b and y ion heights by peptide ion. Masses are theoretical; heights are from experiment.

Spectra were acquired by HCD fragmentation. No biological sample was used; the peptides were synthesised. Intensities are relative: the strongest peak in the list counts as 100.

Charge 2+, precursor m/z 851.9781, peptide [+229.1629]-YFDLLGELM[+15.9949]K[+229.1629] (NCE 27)
655.329 100 b3
822.459 50 y5
881.497 50 b5
1048.627 100 y7

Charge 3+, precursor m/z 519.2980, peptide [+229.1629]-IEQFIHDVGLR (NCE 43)
175.119 42 y1
288.203 3 y2
343.254 36 b1
345.224 15 y3
348.693 33 y6++
444.293 100 y4
472.297 73 b2
499.287 3 b6++
556.801 6 b7++
559.320 46 y5
600.355 100 b3
696.379 31 y6
747.424 36 b4
809.463 6 y7
860.508 8 b5
956.531 2 y8

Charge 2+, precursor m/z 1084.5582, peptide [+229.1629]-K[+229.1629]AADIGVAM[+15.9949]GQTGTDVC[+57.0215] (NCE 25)
179.048 12 y1
278.117 13 y2
393.144 3 y3
494.192 5 y4
551.213 7 y5
587.428 14 b1
592.874 5 b8++
652.261 28 y6
658.465 7 b2
666.391 7 b9++
694.902 2 b10++
729.502 11 b3
758.932 26 b11++
780.319 5 y7
809.455 33 b12++
837.341 14 y8
837.966 12 b13++
844.529 55 b4
888.490 31 b14++
946.003 100 b15++
957.613 23 b5
984.376 8 y9
995.538 100 b16++
1014.635 7 b6
1055.413 13 y10
1113.703 32 b7
1184.740 16 b8
1211.503 6 y12
1324.587 6 y13
1331.776 9 b9
1388.797 2 b10
1516.856 6 b11

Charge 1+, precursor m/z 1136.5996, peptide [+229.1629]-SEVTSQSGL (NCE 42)
132.102 1 y1
189.123 1 y2
317.202 30 b1
446.245 100 b2
545.313 28 b3
646.361 14 b4
733.393 6 b5
861.452 2 b6

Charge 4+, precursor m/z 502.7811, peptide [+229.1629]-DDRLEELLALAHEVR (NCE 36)
175.119 18 y1
270.648 100 y4++
274.187 48 y2
306.167 29 y5++
308.666 6 b3++
345.197 19 b1
362.709 9 y6++
365.208 1 b4++
398.227 5 y7++
403.230 44 y3
429.730 8 b5++
454.769 2 y8++
460.224 5 b2
494.251 54 b6++
516.967 1 y13+++
535.965 2 b12+++
540.289 51 y4
550.793 73 b7++
555.309 4 y14+++
578.979 3 b13+++
607.335 78 b8++
611.326 39 y5
642.854 99 b9++
699.396 22 b10++
724.410 9 y6
734.914 11 b11++
795.447 6 y7
987.494 1 b6
1100.578 2 b7
1284.700 1 b9

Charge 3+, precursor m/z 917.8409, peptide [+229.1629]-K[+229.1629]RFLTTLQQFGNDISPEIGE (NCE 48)
148.060 49 y1
205.082 74 y2
294.218 5 b1++
318.166 17 y3
372.268 17 b2++
445.802 7 b3++
502.344 12 b4++
544.261 7 y5
552.868 16 b5++
587.428 28 b1
603.392 62 b6++
659.934 63 b7++
723.964 100 b8++
743.529 9 b2
787.993 47 b9++
861.527 4 b10++
890.038 5 b11++
947.059 8 b12++
1004.573 16 b13++
1205.777 7 b6
1318.861 8 b7
1446.920 11 b8

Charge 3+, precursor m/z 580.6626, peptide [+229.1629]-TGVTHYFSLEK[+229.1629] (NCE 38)
331.218 3 b1
363.211 96 b5++
376.276 36 y1
388.239 7 b2
444.742 27 b6++
487.308 34 b3
505.318 37 y2
518.277 5 b7++
561.793 4 b8++
588.355 100 b4
618.402 22 y3
705.434 53 y4
725.414 25 b5
852.503 36 y5
888.478 2 b6
1015.566 9 y6

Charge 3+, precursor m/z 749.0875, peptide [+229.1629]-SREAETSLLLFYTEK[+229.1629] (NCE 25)
303.687 1 y3++
376.276 15 y1
385.218 4 y4++
401.716 2 b5++
458.753 5 y5++
495.756 3 b7++
505.318 20 y2
515.295 2 y6++
552.298 16 b8++
606.366 45 y3
608.840 60 b9++
665.382 100 b10++
738.917 78 b11++
769.429 51 y4
820.448 38 b12++
870.972 18 b13++
916.498 41 y5
935.493 12 b14++
990.505 2 b7
1029.582 15 y6
1103.589 5 b8
1142.666 3 y7
1216.673 9 b9
1329.758 8 b10
1476.826 3 b11

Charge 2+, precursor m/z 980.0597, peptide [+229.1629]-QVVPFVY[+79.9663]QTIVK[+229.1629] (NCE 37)
358.229 69 b1
376.276 49 y1
457.297 100 b2
475.344 32 y2
556.366 95 b3
588.428 12 y3
653.418 2 b4
689.476 12 y4
702.380 2 y9++
800.487 10 b5
817.534 6 y5
899.555 9 b6
1060.564 7 y6
1142.585 1 b7
1159.633 3 y7
1403.754 22 y9
1484.775 1 b10
1502.822 3 y10
1583.844 1 b11
1601.891 1 y11

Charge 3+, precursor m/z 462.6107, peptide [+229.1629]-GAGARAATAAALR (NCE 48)
175.119 100 y1
287.192 9 b1
288.203 7 y2
321.698 12 b5++
358.229 15 b2
359.240 8 y3
392.735 2 b7++
415.250 37 b3
430.277 16 y4
443.259 14 b8++
478.777 24 b9++
486.287 22 b4
501.314 17 y5
514.296 18 b10++
514.802 8 y11++
549.815 2 b11++
550.320 2 y12++
602.362 13 y6
673.399 9 y7
744.436 11 y8
956.547 2 b9
1027.585 2 b10
1028.596 2 y11

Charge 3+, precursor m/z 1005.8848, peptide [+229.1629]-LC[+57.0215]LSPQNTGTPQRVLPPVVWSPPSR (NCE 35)
175.119 63 y1
343.254 63 b1
359.204 11 y3
365.188 11 y6++
456.257 42 y4
464.256 5 y8++
503.285 42 b2
543.289 11 y5
561.309 21 y10++
616.369 32 b3
703.401 74 b4
729.368 11 y6
828.436 11 y7
841.946 26 b13++
857.991 16 y15++
891.480 21 b14++
927.505 26 y8
928.512 21 b6
948.022 58 b15++
987.550 26 y18++
996.549 32 b16++
1024.557 21 y9
1042.555 11 b7
1044.571 5 y19++
1045.075 11 b17++
1094.609 26 b18++
1121.610 100 y10
1144.143 37 b19++
1157.127 68 y21++
1200.624 68 b9
1234.694 26 y11
1237.183 11 b20++
1257.185 32 y23++
1280.699 32 b21++
1301.672 32 b10
1329.225 11 b22++
1333.763 21 y12
1337.200 63 y24++

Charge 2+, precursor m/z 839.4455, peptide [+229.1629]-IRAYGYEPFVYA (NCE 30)
253.118 20 y2
352.187 2 y3
477.274 1 b6++
541.795 27 b7++
570.393 1 b3
590.322 21 b8++
596.308 5 y5
663.856 86 b9++
713.390 100 b10++
794.922 39 b11++
953.541 2 b6
1082.583 13 b7
1326.704 11 b9
1425.773 8 b10

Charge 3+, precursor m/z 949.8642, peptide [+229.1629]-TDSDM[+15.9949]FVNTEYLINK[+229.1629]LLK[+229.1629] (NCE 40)
331.218 16 b1
376.276 82 y1
446.245 59 b2
480.355 5 y4++
489.360 41 y2
533.277 13 b3
537.376 16 y5++
593.918 16 y6++
602.444 23 y3
648.304 100 b4
650.460 11 y7++
731.992 16 y8++
795.339 27 b5
796.513 11 y9++
847.037 5 y10++
904.058 10 y11++
942.408 24 b6
953.593 5 y12++
959.702 16 y4
1027.127 4 y13++
1041.476 17 b7
1073.745 42 y5
1155.519 4 b8
1186.829 29 y6
1299.913 14 y7
1385.609 3 b10
1462.976 10 y8
1592.019 5 y9
1693.066 3 y10
1807.109 3 y11

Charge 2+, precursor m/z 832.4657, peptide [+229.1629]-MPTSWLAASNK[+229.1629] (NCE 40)
360.216 5 y5++
361.211 100 b1
376.276 36 y1
458.263 6 b2
490.319 20 y2
559.311 12 b3
577.351 37 y3
646.343 25 b4
648.388 40 y4
719.425 43 y5
945.507 14 b6
1016.544 11 b7
1018.588 6 y7
1087.581 6 b8
1105.620 5 y8
1206.668 3 y9
1303.721 11 y10